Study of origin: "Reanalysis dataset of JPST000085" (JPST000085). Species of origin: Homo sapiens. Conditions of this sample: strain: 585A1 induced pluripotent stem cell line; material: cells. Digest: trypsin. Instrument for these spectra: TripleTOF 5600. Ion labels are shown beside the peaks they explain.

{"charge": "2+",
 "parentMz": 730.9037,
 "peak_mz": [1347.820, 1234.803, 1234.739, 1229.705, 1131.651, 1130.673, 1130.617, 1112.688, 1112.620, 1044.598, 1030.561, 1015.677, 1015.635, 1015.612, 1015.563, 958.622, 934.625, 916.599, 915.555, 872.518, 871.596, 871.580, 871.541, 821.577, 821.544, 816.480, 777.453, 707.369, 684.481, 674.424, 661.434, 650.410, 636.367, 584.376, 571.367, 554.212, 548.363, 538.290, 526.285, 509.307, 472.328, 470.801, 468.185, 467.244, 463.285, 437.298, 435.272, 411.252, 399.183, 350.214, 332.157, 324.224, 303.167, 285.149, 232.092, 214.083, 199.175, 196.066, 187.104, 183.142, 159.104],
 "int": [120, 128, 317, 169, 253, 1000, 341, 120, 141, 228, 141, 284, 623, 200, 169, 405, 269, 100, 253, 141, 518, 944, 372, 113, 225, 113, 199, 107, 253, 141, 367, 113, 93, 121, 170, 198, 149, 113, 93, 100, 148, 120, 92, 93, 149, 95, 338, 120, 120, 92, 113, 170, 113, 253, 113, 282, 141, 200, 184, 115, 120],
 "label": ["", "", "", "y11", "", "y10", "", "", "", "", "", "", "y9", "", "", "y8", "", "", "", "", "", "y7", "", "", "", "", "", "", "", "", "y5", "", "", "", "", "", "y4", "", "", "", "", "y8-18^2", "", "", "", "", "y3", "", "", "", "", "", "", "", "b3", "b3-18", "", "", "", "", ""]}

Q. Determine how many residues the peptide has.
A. 14 amino acid residues.

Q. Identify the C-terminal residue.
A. Arginine, i.e. R.

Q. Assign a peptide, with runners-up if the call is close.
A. GSSVDGSPLLLFLR
Reliability: 99%

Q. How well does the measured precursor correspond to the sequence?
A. Theory gives m/z 730.9090; the error is then -7.3 ppm.

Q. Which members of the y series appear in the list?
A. y3, y4, y5, y7, y8, y9, y10 and y11.

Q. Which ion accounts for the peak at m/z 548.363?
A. For m/z 548.363, the assignment is y4: the last 4 residues (LFLR), charge 1+.

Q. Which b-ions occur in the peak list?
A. b3.